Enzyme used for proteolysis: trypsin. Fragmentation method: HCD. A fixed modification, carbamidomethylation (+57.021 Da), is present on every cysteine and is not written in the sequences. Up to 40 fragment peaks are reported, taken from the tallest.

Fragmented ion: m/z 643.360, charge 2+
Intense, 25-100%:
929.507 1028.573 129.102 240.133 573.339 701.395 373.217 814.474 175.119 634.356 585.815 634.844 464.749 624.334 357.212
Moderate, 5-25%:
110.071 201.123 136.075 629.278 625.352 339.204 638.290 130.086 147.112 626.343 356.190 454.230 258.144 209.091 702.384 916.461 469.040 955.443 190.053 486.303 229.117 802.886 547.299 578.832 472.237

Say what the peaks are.
175.12 → y1 +R
373.22 → y3 +PT
486.30 → y4 +L
573.34 → y5 +S
701.40 → y6 +Q
814.47 → y7 +L
929.51 → y8 +D
1028.57 → y9 +V
578.83 → y10++ +K
258.14 → b2 +Q(deam)K
357.21 → b3 +V
472.24 → b4 +D
356.19 → y3-NH3
240.13 → b2-H2O
339.20 → b3-H2O
454.23 → b4-H2O
547.30 → b10-H2O++
634.36 → prec-H2O++
634.84 → prec-NH3++
201.12 → int SL
229.12 → int DL

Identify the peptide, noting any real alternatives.
Q(deam)KVDLQSLPTR
Confidence: 0.99
Other candidates: none in contention

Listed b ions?
b2, b3 and b4.